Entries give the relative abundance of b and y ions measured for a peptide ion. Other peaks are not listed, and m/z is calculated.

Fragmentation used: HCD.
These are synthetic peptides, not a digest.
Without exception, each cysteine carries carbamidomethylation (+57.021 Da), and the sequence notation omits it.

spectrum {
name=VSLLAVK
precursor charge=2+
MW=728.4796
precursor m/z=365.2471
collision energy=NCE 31
# mass/charge height annotation
147.113 0.211 y1
187.108 0.170 b2
246.181 0.223 y2
317.218 0.291 y3
430.302 0.256 y4
484.313 0.053 b5
543.386 0.377 y5
630.419 1.000 y6
}

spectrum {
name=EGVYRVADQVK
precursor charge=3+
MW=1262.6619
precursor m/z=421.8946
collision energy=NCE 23
# mass/charge height annotation
147.113 0.031 y1
187.071 0.015 b2
245.137 0.008 y4^2
246.181 0.024 y2
280.656 0.024 y5^2
286.140 0.006 b3
330.190 0.068 y6^2
374.240 0.043 y3
408.240 0.684 y7^2
489.267 0.342 y4
489.772 1.000 y8^2
539.306 0.148 y9^2
559.285 0.002 b10^2
560.304 0.330 y5
567.817 0.108 y10^2
605.304 0.021 b5
659.372 0.067 y6
704.373 0.002 b6
}

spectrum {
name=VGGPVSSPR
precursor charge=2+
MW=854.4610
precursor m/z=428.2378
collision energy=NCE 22
# mass/charge height annotation
157.097 0.188 b2
175.119 0.063 y1
214.119 0.124 b3
272.172 0.068 y2
311.171 0.114 b4
321.682 0.879 y6^2
350.193 1.000 y7^2
359.204 0.187 y3
378.704 0.176 y8^2
410.240 0.113 b5
446.236 0.625 y4
497.272 0.151 b6
545.304 0.138 y5
642.357 0.160 y6
699.378 0.288 y7
756.400 0.733 y8
}

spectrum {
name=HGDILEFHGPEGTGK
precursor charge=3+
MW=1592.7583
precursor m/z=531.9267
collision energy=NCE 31
# mass/charge height annotation
147.113 0.323 y1
195.088 0.223 b2
204.134 0.169 y2
246.127 0.034 y5^2
310.115 0.133 b3
362.203 0.176 y4
391.693 0.462 y8^2
423.199 0.211 b4
465.227 0.360 y9^2
475.230 0.262 b8^2
491.246 0.036 y5
503.741 0.295 b9^2
529.749 0.037 y10^2
536.283 0.196 b5
552.267 0.061 b10^2
586.291 0.062 y11^2
588.299 0.311 y6
616.788 0.146 b11^2
642.833 0.118 y12^2
645.320 1.000 y7
665.325 0.532 b6
695.823 0.073 b13^2
700.346 0.135 y13^2
724.334 0.113 b14^2
728.857 0.280 y14^2
782.379 0.183 y8
812.394 0.494 b7
929.448 0.050 y9
949.453 0.092 b8
1058.490 0.060 y10
}

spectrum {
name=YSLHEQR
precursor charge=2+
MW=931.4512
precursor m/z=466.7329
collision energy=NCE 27
# mass/charge height annotation
175.119 0.463 y1
251.103 0.247 b2
285.143 0.958 y4^2
303.178 0.641 y2
341.685 0.925 y5^2
385.201 0.969 y6^2
432.220 0.636 y3
569.279 1.000 y4
682.363 0.730 y5
769.395 0.235 y6
}

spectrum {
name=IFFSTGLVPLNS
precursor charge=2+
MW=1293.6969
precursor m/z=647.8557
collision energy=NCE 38
# mass/charge height annotation
106.050 0.102 y1
220.093 0.845 y2
261.160 0.662 b2
333.177 0.133 y3
408.228 0.091 b3
430.230 1.000 y4
529.298 0.116 y5
653.329 0.158 b6
766.413 0.091 b7
865.482 0.029 b8
}

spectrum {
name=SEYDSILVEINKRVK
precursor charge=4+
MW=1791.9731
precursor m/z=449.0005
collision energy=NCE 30
# mass/charge height annotation
147.113 0.180 y1
217.082 0.205 b2
246.181 0.043 y2
322.714 0.021 y5^2
329.210 0.017 y8^3
366.905 0.028 y9^3
379.256 0.132 y6^2
380.145 0.076 b3
402.282 0.057 y3
443.777 0.408 y7^2
493.311 0.857 y8^2
495.172 0.079 b4
530.377 0.048 y4
549.853 1.000 y9^2
582.204 0.200 b5
606.395 0.046 y10^2
644.420 0.213 y5
649.911 0.095 y11^2
695.288 0.026 b6
707.425 0.080 y12^2
757.504 0.187 y6
886.547 0.174 y7
985.615 0.033 y8
}

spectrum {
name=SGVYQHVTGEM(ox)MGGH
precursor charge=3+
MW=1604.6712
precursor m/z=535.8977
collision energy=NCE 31
# mass/charge height annotation
145.061 0.299 b2
156.077 0.652 y1
201.084 0.015 y4^2
213.098 0.136 y2
244.129 0.328 b3
270.120 0.247 y3
274.601 0.054 y5^2
336.659 0.040 b6^2
367.633 0.018 y7^2
401.160 0.247 y4
407.193 0.023 b4
418.157 0.062 y8^2
536.221 0.506 y10^2
548.196 0.173 y5
600.250 0.115 y11^2
603.266 0.018 b11^2
672.310 0.084 b6
677.238 0.045 y6
681.782 1.000 y12^2
731.316 0.269 y13^2
734.260 0.271 y7
759.827 0.270 y14^2
835.307 0.531 y8
872.426 0.026 b8
934.376 0.210 y9
1058.490 0.041 b10
1071.435 0.155 y10
}

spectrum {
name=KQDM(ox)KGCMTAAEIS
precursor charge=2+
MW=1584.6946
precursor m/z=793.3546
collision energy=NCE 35
# mass/charge height annotation
106.050 0.358 y1
219.134 1.000 y2
257.161 0.274 b2
372.188 0.584 b3
432.689 0.056 b7^2
498.209 0.083 b8^2
519.223 0.333 b4
534.247 0.137 y10^2
548.733 0.303 b9^2
584.251 0.625 b10^2
607.764 0.075 y11^2
619.770 0.537 b11^2
647.318 0.388 b5
684.291 0.774 b12^2
704.340 0.179 b6
740.833 0.125 b13^2
864.370 0.248 b7
995.411 0.215 b8
1096.458 0.111 b9
1167.495 0.129 b10
1238.533 0.090 b11
1367.575 0.136 b12
}

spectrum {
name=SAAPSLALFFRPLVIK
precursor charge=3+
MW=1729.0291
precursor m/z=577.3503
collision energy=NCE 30
# mass/charge height annotation
147.113 0.093 y1
159.076 0.408 b2
230.114 0.160 b3
260.197 0.059 y2
566.866 0.024 y9^2
602.384 0.082 y10^2
658.926 0.068 y11^2
702.442 0.262 y12^2
750.969 1.000 y13^2
786.487 0.291 y14^2
822.006 0.028 y15^2
1019.640 0.045 y8
1132.724 0.030 y9
}

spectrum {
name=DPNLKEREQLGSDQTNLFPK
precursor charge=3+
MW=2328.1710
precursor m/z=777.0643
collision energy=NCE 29
# mass/charge height annotation
147.113 0.108 y1
213.087 0.081 b2
244.166 1.000 y2
327.130 0.164 b3
391.234 0.141 y3
440.214 0.087 b4
491.751 0.010 b8^2
504.318 0.029 y4
555.781 0.037 b9^2
612.323 0.053 b10^2
618.361 0.022 y5
640.833 0.014 b11^2
684.349 0.072 b12^2
697.352 0.014 b6
719.409 0.043 y6
741.863 0.069 b13^2
805.892 0.044 b14^2
816.921 0.038 y14^2
856.416 0.134 b15^2
881.442 0.134 y15^2
913.437 0.153 b16^2
945.489 0.198 y16^2
962.494 0.027 y8
969.979 0.095 b17^2
1002.031 0.121 y17^2
1043.514 0.072 b18^2
1049.526 0.031 y9
1059.053 0.075 y18^2
1106.548 0.079 y10
1219.632 0.017 y11
}

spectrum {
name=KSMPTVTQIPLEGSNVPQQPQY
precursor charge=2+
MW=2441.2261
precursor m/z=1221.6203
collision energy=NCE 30
# mass/charge height annotation
216.134 0.005 b2
310.140 0.108 y2
347.175 0.033 b3
407.193 1.000 y3
535.251 0.125 y4
545.275 0.015 b5
644.344 0.087 b6
663.310 0.009 y5
745.391 0.036 b7
760.362 0.879 y6
792.409 0.010 b15^2
841.943 0.038 b16^2
859.431 0.054 y7
873.450 0.102 b8
890.469 0.007 b17^2
954.498 0.005 b18^2
973.474 0.006 y8
986.534 0.573 b9
1018.528 0.025 b19^2
1083.587 0.010 b10
1117.527 0.016 y10
1196.671 0.027 b11
1325.713 0.043 b12
1382.735 0.006 b13
1456.707 0.034 y13
}

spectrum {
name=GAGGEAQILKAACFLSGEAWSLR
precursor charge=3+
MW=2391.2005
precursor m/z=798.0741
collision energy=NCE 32
# mass/charge height annotation
129.066 0.086 b2
175.119 0.368 y1
186.087 0.100 b3
243.109 0.329 b4
281.161 0.062 y4^2
288.203 0.060 y2
372.151 0.095 b5
375.235 0.107 y3
443.188 0.089 b6
561.314 0.138 y4
571.247 0.055 b7
632.352 0.211 y5
684.331 0.100 b8
744.387 0.100 b15^2
761.394 0.097 y6
797.415 0.148 b9
818.416 0.468 y7
905.448 1.000 y8
975.517 0.093 y17^2
996.547 0.088 b11
1011.035 0.094 y18^2
1018.532 0.304 y9
1165.600 0.160 y10
1325.631 0.102 y11
1396.668 0.093 y12
}